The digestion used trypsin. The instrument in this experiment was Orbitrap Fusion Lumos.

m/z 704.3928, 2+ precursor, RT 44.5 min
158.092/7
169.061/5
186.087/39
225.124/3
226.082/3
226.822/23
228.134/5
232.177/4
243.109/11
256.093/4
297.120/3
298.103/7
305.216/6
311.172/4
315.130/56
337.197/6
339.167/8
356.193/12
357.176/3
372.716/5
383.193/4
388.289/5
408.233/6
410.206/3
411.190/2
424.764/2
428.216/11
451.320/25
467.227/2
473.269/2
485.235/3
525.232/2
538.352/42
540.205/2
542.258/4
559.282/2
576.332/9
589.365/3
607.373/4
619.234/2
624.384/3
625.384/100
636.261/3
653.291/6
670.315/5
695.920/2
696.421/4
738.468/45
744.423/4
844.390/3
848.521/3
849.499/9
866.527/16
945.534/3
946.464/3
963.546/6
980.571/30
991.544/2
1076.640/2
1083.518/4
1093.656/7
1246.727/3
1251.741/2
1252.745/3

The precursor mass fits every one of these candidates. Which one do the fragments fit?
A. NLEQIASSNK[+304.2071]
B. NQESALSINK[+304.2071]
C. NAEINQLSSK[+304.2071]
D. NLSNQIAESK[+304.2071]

Result: C, NAEINQLSSK[+304.2071]. For the b and y ions, the match counts are 4 for A, 2 for B, 12 for C and 3 for D.

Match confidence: very high, 99%
Matched peaks: 158.092 is a2, 169.061 is b2-NH3, 186.087 is b2, 228.134 is IN internal, 243.109 is NQ internal, 297.120 is b3-H2O, 298.103 is b3-NH3, 305.216 is intact tag, 315.130 is b3, 339.167 is EIN-H2O internal, 356.193 is INQ internal, 357.176 is EIN internal, 410.206 is b4-H2O, 411.190 is b4-NH3, 424.764 is y5-H2O++, 428.216 is b4, 451.320 is y1, 485.235 is EINQ internal, 525.232 is b5-NH3, 538.352 is y2, 542.258 is b5, 607.373 is y3-H2O, 625.384 is y3, 653.291 is b6-NH3, 670.315 is b6, 738.468 is y4, 848.521 is y5-H2O, 849.499 is y5-NH3, 866.527 is y5, 963.546 is y6-NH3, 980.571 is y6, 1093.656 is y7